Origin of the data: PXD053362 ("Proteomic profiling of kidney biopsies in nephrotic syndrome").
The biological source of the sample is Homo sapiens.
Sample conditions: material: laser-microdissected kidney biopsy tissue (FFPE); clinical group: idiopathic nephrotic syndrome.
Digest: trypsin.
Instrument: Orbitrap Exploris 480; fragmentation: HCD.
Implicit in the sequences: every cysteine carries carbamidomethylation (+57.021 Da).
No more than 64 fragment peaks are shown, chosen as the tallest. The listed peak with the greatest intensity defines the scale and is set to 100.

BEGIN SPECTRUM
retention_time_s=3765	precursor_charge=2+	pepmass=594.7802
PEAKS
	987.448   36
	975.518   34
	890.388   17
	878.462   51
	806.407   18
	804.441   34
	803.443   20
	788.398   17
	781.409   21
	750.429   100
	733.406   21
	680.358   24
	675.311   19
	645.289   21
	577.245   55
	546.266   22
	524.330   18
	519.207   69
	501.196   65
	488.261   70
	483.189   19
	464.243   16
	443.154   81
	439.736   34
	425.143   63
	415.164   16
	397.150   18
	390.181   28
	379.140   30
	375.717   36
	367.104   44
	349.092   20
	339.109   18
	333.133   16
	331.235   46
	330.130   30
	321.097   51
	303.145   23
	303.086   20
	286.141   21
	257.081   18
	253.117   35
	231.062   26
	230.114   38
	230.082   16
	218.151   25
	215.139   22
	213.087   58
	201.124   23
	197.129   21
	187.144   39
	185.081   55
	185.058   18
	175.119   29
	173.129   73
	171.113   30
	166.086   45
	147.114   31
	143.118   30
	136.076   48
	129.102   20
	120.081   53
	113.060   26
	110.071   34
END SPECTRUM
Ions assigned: 166.086 [y1 +F], 303.145 [y2 +H], 390.181 [y3 +S], 546.266 [y5 +GV], 675.311 [y6 +E], 788.398 [y7 +L], 231.062 [b2 +DD], 330.130 [b3 +V], 110.071 [imm. H], 120.081 [imm. F]
Peptide call: DDVALEGVSHF (prob. 0.90)
Molecular formula: C52H77N13O19 | Theoretical neutral mass: 1187.5459 Da | Mass error: -0.0 ppm | Share of listed intensity explained: 14% | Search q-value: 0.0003 | Protein match: Ferritin light chain (FTL, P02792) | Organism: Homo sapiens | Measured neutral mass: 1187.546 Da | Termini: one end was not made by the enzyme | Residues the ladder does not order: G7-V8